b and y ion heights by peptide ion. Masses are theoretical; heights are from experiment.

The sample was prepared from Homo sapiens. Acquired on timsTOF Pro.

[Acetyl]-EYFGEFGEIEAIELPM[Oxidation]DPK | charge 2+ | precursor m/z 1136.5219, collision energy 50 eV
244.17	35	y2
335.12	37	b2
359.19	26	y3
482.19	40	b3
539.21	5	b4
603.28	69	y5
668.26	100	b5
716.36	36	y6
815.32	25	b6
845.41	27	y7
872.35	10	b7
958.49	15	y8
1001.39	30	b8
1029.53	11	y9
1114.47	24	b9
1158.57	39	y10
1243.52	23	b10
1271.66	6	y11
1314.55	20	b11
1457.72	25	y13

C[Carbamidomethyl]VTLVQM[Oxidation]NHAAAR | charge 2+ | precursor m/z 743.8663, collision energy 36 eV
246.16	39	y2
260.11	57	b2
361.15	89	b3
388.23	95	y4
474.24	12	b4
525.29	53	y5
573.31	80	b5
639.33	50	y6
701.37	68	b6
786.37	79	y7
914.43	100	y8
1013.49	79	y9
1126.58	28	y10
1227.63	41	y11

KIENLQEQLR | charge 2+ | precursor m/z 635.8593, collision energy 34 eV
242.19	52	b2
288.20	37	y2
371.23	33	b3
416.26	32	y3
485.27	25	b4
545.30	60	y4
598.36	30	b5
673.36	82	y5
726.41	26	b6
786.45	44	y6
855.46	27	b7
900.49	100	y7
1029.53	69	y8
1142.62	39	y9

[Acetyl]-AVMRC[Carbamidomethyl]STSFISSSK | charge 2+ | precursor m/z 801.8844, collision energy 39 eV
234.14	70	y2
321.18	83	y3
408.21	62	y4
521.29	65	y5
755.39	100	y7
848.38	68	b7
1082.48	34	b9
1195.56	9	b10
1282.59	37	b11

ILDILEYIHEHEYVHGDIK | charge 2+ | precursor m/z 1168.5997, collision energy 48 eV
342.20	81	b3
432.25	64	y4
455.29	94	b4
568.37	50	b5
569.30	81	y5
668.37	100	y6
697.41	64	b6
831.44	77	y7
860.48	89	b7
960.48	33	y8
973.56	16	b8
1097.54	84	y9
1110.62	17	b9
1239.66	17	b10
1476.72	16	y12

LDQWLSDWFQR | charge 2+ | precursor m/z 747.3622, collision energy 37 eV
229.12	80	b2
303.18	13	y2
357.18	32	b3
450.25	22	y3
543.26	4	b4
636.33	24	y4
656.34	19	b5
743.37	14	b6
751.35	22	y5
838.38	100	y6
951.47	22	y7
1044.48	16	b8
1137.55	19	y8
1265.61	30	y9
1380.63	11	y10

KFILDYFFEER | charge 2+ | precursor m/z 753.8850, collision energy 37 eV
276.17	26	b2
304.16	47	y2
389.25	46	b3
433.20	23	y3
502.34	100	b4
580.27	33	y4
617.37	38	b5
727.34	27	y5
780.43	21	b6
890.40	26	y6
927.50	12	b7
1005.43	43	y7
1118.52	42	y8
1231.60	33	y9
1378.67	38	y10

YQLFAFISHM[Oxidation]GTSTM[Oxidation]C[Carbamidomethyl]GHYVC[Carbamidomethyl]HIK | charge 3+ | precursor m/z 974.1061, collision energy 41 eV
260.20	54	y2
292.13	98	b2
397.26	53	y3
405.21	100	b3
552.28	64	b4
557.29	53	y4
623.32	38	b5
656.35	39	y5
754.83	59	y12++
770.39	65	b6
805.35	53	y13++
819.42	40	y6
833.86	61	y14++
874.39	69	b15++
883.47	29	b7
907.38	59	y15++
956.48	55	y7
970.50	52	b8
975.91	61	y16++
982.92	11	b17++
1013.50	42	y8
1019.42	67	y17++
1075.97	68	y18++
1107.56	24	b9
1132.98	37	b19++
1149.50	58	y19++
1185.02	11	y20++
1258.55	64	y21++
1262.53	31	b21++
1311.62	29	b11
1315.09	66	y22++
1320.56	26	y10
1331.06	56	b22++
1666.71	11	y14

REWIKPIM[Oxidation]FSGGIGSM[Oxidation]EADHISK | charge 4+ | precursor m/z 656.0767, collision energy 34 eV
234.14	49	y2
347.23	42	y3
405.73	58	b6++
462.28	42	b7++
472.23	20	b3
473.72	47	y8++
517.23	33	y9++
535.79	33	b8++
545.75	50	y10++
585.31	54	b4
599.31	23	y5
609.33	40	b9++
652.84	51	b10++
670.35	100	y6
681.36	17	b11++
709.87	55	b12++
713.41	63	b5
794.92	27	b14++
799.39	49	y7
810.46	20	b6
838.43	14	b15++
923.55	18	b7
946.43	33	y8
1070.58	13	b8
1418.72	24	b12

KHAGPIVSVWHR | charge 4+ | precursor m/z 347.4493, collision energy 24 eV
266.16	7	b2
312.18	55	y2
337.20	30	b3
352.22	49	b7++
394.22	37	b4
491.27	30	b5
498.26	100	y3
597.33	40	y4
604.36	37	b6
684.36	71	y5
783.43	43	y6
896.51	18	y7